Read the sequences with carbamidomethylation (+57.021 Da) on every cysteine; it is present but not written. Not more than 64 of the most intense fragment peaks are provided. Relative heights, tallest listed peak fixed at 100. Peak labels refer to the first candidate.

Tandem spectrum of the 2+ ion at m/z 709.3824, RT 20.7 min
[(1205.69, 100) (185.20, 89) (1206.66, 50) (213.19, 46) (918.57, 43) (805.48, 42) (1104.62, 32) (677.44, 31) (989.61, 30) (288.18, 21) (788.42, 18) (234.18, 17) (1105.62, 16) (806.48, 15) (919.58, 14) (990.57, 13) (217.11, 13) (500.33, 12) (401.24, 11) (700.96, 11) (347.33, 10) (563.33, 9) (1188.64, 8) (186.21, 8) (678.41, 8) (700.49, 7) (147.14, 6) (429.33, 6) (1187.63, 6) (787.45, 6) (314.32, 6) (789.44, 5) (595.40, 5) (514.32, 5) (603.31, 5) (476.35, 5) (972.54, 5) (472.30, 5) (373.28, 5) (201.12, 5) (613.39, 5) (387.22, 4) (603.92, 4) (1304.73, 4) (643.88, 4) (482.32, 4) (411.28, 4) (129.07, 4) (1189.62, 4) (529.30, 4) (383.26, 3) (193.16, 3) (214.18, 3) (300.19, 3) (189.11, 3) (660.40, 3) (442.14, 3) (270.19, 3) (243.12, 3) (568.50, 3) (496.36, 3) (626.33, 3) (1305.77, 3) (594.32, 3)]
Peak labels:
ion	m/z
y1	147.14
a2	185.20
b2	213.19
y2-NH3	217.11
y2	234.18
b3	314.32
y3	347.33
a4	401.24
b4-H2O	411.28
b4	429.33
a5	472.30
y4	476.35
b5-H2O	482.32
b5	500.33
y5	563.33
b6-H2O	595.40
b6	613.39
y6-NH3	660.40
y6	677.44
y6 M+1	678.41
parent-H2O²⁺	700.49
y7-H2O	787.45
y7-NH3	788.42
y7-NH3 M+1	789.44
y7	805.48
y7 M+1	806.48
y8	918.57
y8 M+1	919.58
y9-NH3	972.54
y9	989.61
y9 M+1	990.57
y10	1104.62
y10 M+1	1105.62
y11-H2O	1187.63
y11-NH3	1188.64
y11-NH3 M+1	1189.62
y11	1205.69
y11 M+1	1206.66
y12	1304.73
y12 M+1	1305.77
Matches:
1. LVTDALQNSELSK: very high
Molecular formula: C60H104N16O23 | Calculated mass: 1416.7460 Da | Precursor mass error: +3.0 ppm | Backbone bonds with an ion: 12 of 12 | Species: Nitrosopumilus maritimus | Residues whose order the peaks leave open: none

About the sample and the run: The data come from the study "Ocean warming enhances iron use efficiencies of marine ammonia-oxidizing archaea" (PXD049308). Species of origin: Nitrosopumilus maritimus SCM1. Sample details: strain: SCM1; material: whole cells; medium: trace metal clean medium with 1 mM ammonia. Proteins were cut into peptides with trypsin. The measurements were made on Orbitrap Fusion. Fragment tolerance: 0.5 m/z.